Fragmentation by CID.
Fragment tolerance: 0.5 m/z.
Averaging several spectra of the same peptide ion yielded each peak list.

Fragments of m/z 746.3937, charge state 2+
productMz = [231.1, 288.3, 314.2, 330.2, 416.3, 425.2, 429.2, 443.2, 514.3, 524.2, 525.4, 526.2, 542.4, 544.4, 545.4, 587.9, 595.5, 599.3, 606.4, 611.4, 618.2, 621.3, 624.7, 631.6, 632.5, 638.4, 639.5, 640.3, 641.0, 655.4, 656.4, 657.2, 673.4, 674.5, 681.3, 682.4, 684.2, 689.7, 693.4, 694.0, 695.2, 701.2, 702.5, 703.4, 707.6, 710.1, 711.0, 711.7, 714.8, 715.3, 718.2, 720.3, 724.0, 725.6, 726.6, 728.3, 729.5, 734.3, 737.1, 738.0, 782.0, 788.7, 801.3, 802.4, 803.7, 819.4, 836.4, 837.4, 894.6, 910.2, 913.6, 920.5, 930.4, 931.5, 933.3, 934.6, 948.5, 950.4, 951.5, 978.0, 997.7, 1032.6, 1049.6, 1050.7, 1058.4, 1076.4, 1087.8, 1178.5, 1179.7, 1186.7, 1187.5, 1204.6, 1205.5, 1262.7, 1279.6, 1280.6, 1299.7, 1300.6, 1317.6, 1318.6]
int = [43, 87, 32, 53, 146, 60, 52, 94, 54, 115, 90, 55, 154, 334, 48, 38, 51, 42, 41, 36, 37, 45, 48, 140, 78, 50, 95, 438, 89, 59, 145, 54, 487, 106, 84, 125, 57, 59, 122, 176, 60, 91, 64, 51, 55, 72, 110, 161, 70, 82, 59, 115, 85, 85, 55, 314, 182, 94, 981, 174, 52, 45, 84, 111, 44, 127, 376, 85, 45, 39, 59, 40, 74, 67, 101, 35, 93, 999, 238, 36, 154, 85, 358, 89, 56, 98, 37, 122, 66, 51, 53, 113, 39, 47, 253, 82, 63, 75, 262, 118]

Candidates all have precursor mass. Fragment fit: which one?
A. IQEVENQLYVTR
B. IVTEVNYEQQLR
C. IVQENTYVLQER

IVTEVNYEQQLR, option B.

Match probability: 99%
Peak labels:
288.3 y2
314.2 b3
416.3 y3
425.2 b4-H2O
443.2 b4
514.3 a5
542.4 b5
544.4 y4
545.4 y4 13C
638.4 b6-H2O
640.3 y10++
655.4 y5-H2O
656.4 b6
673.4 y5
674.5 y5 13C
737.1 prec-H2O++
802.4 b7-NH3
819.4 b7
836.4 y6
837.4 y6 13C
920.5 a8
930.4 b8-H2O
948.5 b8
950.4 y7
951.5 y7 13C
1049.6 y8
1050.7 y8 13C
1076.4 b9
1178.5 y9
1179.7 y9 13C
1187.5 b10-NH3
1204.6 b10
1205.5 b10 13C
1262.7 y10-NH3
1279.6 y10
1280.6 y10 13C
1299.7 b11-H2O
1300.6 b11-NH3
1317.6 b11
1318.6 b11 13C